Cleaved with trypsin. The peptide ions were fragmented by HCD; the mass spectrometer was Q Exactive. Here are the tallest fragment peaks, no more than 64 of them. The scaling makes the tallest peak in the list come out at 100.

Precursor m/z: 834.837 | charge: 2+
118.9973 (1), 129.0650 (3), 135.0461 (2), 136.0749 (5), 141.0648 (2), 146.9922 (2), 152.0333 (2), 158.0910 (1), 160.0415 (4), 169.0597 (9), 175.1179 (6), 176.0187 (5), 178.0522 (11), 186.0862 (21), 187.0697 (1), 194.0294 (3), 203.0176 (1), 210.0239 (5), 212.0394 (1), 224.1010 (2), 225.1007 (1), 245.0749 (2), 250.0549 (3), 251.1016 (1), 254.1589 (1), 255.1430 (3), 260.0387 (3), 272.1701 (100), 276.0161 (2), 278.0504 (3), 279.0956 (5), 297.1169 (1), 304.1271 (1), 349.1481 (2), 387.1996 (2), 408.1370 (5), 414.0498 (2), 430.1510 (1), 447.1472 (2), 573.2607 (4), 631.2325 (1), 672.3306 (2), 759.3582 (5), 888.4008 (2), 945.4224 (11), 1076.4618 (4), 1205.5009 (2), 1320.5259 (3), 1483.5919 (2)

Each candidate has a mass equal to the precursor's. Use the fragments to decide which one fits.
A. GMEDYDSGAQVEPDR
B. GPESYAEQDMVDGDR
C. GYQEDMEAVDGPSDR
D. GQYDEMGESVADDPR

D.

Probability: 0.99
Peaks accounted for: 136.0749 (imm Y), 158.0910 (a2+), 169.0597 (b2-NH3+), 175.1179 (y1+), 186.0862 (b2+), 187.0697 (internal-GE), 245.0749 (internal-DE), 251.1016 (internal-YD-CO), 254.1589 (y2-H2O+), 255.1430 (y2-NH3+), 272.1701 (y2+), 279.0956 (internal-YD), 349.1481 (b3+), 387.1996 (y3+), 408.1370 (internal-YDE), 447.1472 (b4-NH3+), 573.2607 (y5+), 672.3306 (y6+), 759.3582 (y7+), 888.4008 (y8+), 945.4224 (y9+), 1076.4618 (y10+), 1205.5009 (y11+), 1320.5259 (y12+), 1483.5919 (y13+)